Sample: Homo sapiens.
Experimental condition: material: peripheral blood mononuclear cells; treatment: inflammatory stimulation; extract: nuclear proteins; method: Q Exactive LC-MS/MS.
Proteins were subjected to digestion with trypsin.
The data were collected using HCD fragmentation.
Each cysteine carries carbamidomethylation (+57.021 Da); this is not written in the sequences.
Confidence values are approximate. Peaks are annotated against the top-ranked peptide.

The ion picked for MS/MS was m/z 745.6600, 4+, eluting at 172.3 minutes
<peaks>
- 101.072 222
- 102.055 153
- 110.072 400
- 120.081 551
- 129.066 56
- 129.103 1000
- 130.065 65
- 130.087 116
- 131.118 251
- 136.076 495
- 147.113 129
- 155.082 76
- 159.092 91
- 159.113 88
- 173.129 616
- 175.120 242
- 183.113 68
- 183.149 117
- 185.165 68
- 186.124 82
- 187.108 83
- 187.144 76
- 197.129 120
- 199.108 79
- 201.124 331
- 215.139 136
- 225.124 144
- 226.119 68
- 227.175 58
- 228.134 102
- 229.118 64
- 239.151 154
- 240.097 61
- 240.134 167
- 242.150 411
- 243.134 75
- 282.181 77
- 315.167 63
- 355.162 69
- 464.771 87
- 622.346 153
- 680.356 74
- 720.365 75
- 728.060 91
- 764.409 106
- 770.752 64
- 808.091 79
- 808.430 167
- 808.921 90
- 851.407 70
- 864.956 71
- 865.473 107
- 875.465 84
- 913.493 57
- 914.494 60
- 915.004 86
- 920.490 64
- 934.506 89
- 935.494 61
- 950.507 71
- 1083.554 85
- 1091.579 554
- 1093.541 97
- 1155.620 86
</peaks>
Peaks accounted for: 101.072 = imm Q, 102.055 = imm E, 175.120 = y1, 225.124 = b2-NH3, 242.150 = b2, 315.167 = int SVQ, 355.162 = int PEQ, 464.771 = y7++, 622.346 = y10++, 728.060 = y18+++, 770.752 = y19+++, 808.430 = y13++, 864.956 = y14++, 875.465 = y22+++, 914.494 = y15++, 935.494 = b24+++, 1091.579 = y18++, 1155.620 = y19++
Putative peptide: LQLSVQKPEQVIKEDVSELRNELQR isolated at M+1
Posterior probability: 50%
Next best: LQLSVQ[Deamidated]KPEQVIKEDVSELRNELQR - 40%
Organism: Homo sapiens